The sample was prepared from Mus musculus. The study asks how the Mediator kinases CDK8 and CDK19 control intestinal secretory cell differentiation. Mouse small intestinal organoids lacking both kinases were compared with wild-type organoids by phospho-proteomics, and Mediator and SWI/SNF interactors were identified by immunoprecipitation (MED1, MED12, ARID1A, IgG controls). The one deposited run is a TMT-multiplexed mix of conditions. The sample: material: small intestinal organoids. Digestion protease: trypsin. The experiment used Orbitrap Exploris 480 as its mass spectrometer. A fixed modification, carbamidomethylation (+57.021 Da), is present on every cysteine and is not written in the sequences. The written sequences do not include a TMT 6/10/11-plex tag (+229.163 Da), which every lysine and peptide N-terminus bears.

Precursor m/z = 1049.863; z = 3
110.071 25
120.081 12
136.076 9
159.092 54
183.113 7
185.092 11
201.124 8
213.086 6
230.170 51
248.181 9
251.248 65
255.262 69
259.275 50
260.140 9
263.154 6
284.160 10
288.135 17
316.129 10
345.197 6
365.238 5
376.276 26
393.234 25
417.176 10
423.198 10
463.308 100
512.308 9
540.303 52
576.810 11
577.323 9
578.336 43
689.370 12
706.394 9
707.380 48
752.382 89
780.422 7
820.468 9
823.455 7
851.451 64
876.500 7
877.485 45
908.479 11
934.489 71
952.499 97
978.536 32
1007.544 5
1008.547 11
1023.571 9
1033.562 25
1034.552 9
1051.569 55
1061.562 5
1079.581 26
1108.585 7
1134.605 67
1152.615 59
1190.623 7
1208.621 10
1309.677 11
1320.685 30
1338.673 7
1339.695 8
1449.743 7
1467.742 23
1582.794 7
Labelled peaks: y1 +K (376.276); y2 +S (463.308); y3 +N(+0.98) (578.336); y4 +E (707.380); y5 +I (820.468); y6 +G (877.485); y7 +T (978.536); y8 +T (1079.581); b1 +Y (393.234); b2 +F (540.303); b4 +PD (752.382); b5 +V (851.451); b6 +T (952.499); b7 +V (1051.569); b8 +T (1152.615); b10 +WE (1467.742); y4-H2O (689.370); y8-H2O (1061.562); y9-NH3 (1190.623); b6-H2O (934.489); b7-H2O (1033.562); b8-H2O (1134.605); b9-H2O (1320.685); a1 (365.238); a2 (512.308); a5 (823.455); a7 (1023.571); int VT-H2O (183.113); int PD-CO (185.092); int VT (201.124); int PD (213.086); int TW-CO (260.140); int TW (288.135); int WE (316.129); int TWE (417.176); imm F (120.081); imm Y (136.076); imm W (159.092); whole tag (230.170)
Best hit: YFPDVTVTWEVDGTTQTTGIEN(+0.98)SK
Certainty: almost certain, 99%
Could also be: none
PTMs: deamidation on N22
Intensity explained: 76%
Backbone bonds with an ion: 16 of 23
Order not shown by the fragments: P3-D4, W9-E10, V11-Q16